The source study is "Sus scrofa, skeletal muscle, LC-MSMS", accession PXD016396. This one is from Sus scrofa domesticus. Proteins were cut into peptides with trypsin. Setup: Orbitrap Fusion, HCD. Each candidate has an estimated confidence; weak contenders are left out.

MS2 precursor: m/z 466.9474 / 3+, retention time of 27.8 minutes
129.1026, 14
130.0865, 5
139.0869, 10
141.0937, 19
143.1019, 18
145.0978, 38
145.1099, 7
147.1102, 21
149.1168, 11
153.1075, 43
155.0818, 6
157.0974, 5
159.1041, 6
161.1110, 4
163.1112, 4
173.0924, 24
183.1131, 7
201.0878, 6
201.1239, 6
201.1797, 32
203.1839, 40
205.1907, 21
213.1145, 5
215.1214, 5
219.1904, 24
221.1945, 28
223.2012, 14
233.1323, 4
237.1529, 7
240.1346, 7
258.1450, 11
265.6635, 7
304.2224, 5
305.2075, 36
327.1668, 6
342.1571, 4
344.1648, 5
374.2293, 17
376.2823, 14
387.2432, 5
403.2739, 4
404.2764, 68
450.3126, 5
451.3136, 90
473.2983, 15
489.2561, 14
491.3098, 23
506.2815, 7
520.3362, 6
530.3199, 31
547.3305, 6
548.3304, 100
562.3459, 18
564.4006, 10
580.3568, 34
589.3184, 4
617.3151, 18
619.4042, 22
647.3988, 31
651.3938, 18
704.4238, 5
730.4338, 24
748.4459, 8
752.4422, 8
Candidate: [+304.2054]-VSGVTAEK[+304.2054]
Match confidence: almost certain
Calculated mass: 1397.8340 Da | Mass error: -9.7 ppm | Order not shown by the fragments: none
Labelled peaks: 451.3136 = y1 | 580.3568 = y2 | 651.3938 = y3 | 752.4422 = y4 | 404.2764 = b1 | 491.3098 = b2 | 548.3304 = b3 | 647.3988 = b4 | 748.4459 = b5 | 562.3459 = y2-H2O | 473.2983 = b2-H2O | 530.3199 = b3-H2O | 730.4338 = b5-H2O | 376.2823 = a1 | 520.3362 = a3 | 619.4042 = a4 | 129.1026 = internal GV-CO | 145.0978 = internal TA-CO | 155.0818 = internal TA-H2O | 157.0974 = internal GV | 173.0924 = internal TA | 183.1131 = internal VT-H2O | 201.0878 = internal AE | 201.1239 = internal VT | 240.1346 = internal GVT-H2O | 258.1450 = internal GVT